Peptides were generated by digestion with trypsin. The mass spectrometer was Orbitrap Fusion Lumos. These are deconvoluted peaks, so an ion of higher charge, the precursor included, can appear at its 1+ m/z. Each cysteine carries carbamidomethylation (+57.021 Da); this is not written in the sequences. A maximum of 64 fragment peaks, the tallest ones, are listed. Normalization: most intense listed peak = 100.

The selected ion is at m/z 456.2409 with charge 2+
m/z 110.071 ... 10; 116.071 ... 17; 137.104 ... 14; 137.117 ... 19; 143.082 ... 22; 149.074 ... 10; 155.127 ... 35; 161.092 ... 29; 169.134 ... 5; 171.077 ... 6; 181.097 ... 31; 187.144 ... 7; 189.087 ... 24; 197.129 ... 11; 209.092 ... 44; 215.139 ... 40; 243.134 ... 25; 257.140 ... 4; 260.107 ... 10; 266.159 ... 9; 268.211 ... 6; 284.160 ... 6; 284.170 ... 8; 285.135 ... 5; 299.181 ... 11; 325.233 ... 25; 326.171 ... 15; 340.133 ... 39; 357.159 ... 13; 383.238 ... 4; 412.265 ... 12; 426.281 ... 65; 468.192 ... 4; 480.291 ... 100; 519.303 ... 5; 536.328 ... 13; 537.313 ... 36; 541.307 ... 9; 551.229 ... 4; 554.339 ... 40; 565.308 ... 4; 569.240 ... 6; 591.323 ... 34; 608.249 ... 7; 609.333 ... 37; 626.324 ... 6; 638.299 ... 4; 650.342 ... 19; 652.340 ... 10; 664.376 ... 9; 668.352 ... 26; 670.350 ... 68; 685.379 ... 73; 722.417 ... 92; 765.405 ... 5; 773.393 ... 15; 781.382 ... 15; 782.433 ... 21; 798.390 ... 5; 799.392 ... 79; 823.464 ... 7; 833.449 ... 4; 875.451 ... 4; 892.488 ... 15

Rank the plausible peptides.
EPMQTGIK[Label:13C(6)15N(2)] (firm)

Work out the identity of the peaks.
y1 = 155.127, y2 = 268.211, y3 = 325.233, y4 = 426.281, y5 = 554.339, y6 = 685.379, y7 = 782.433, y1-H2O = 137.117, y5-H2O = 536.328, y5-NH3 = 537.313, y6-NH3 = 668.352, y7-NH3 = 765.405, b2-H2O = 209.092, b3-H2O = 340.133, b4-H2O = 468.192, b5-H2O = 569.240, int. PMQ = 357.159

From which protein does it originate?
ATP synthase F(1) complex subunit alpha, mitochondrial (ATP5F1A, P25705), residues 187 to 194.

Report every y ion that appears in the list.
y1, y2, y3, y4, y5, y6 and y7.

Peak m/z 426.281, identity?
m/z 426.281 corresponds to y4, i.e. the last 4 residues (TGIK), charge 1+.